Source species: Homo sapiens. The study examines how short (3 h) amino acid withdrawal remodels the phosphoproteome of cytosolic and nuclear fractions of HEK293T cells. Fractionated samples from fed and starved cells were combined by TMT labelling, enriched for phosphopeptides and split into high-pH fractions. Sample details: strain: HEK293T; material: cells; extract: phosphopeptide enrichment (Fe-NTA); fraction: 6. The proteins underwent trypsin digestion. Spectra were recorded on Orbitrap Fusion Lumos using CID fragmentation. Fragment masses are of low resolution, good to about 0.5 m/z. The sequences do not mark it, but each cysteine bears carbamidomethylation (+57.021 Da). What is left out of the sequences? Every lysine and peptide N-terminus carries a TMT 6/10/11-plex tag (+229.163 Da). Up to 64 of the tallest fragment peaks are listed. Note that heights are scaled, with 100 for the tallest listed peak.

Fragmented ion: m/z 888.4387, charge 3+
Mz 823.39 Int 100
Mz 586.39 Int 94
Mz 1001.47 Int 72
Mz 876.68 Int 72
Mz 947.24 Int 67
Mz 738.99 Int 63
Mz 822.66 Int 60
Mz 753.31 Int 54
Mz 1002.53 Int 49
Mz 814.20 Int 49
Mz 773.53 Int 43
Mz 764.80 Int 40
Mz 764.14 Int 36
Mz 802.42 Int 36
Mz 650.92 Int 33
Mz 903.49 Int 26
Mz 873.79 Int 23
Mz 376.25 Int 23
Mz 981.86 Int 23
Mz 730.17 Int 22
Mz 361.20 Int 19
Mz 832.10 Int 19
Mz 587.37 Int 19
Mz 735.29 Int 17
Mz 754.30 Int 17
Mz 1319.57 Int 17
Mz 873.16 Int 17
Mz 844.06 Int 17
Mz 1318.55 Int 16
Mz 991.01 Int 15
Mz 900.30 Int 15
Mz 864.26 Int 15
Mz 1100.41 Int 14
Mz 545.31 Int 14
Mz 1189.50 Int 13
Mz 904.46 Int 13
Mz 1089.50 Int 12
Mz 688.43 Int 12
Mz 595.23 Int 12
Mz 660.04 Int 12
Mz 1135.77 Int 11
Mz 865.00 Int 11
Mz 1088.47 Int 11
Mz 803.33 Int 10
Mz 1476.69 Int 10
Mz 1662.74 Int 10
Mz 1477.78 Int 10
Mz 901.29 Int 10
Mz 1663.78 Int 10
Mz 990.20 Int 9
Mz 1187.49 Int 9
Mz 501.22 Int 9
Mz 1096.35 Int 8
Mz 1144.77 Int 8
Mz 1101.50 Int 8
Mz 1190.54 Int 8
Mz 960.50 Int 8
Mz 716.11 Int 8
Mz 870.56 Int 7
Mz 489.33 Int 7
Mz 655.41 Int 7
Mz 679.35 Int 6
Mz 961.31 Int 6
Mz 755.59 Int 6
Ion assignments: y1 +K 376.25 | y2 +L 489.33 | y3 +P 586.39 | y4 +S(ph) 753.31 | y5 +F 900.30 | y6 +T 1001.47 | y6++ 501.22 | y7 +V 1100.41 | y8 +S 1187.49 | b1 +M 361.20 | b3 +PS 545.31 | b7 960.50 | b8 +Q 1088.47 | b9 +T 1189.50 | b10 +E 1318.55 | b10++ 660.04 | b11++ +G 688.43 | b12 +T 1476.69 | b12++ 738.99 | b14 +SV 1662.74 | b14++ 832.10 | b19++ 1144.77 | y4-H3PO4 655.41 | y4-H2O 735.29 | y5-H3PO4 802.42 | y6-H3PO4 903.49 | b10-H2O++ 650.92 | b11-H2O++ 679.35 | b13-H2O++ 773.53 | b16-H2O++ 947.24 | b19-H2O++ 1135.77 | y3 M+1 587.37 | y4 M+1 754.30 | y5-H3PO4 M+1 803.33 | y5 M+1 901.29 | y6-H3PO4 M+1 904.46 | y6 M+1 1002.53 | y7 M+1 1101.50 | b9 M+1 1190.54 | b10 M+1 1319.57 | b14 M+1 1663.78
Top hit: MPSGTEQQTEGTSVTFS(ph)PLK
Conf.: 99%
Mods: phosphorylation on S17 | Elemental formula: C106[13C]8H186N25[15N]2O41PS | Theoretical neutral mass: 2662.2967 Da | Error: -0.9 ppm | Intensity explained: 61% | Backbone bonds with an ion: 15 of 19 | Species: Homo sapiens | Order taken from the database: P2-S3, G4-Q7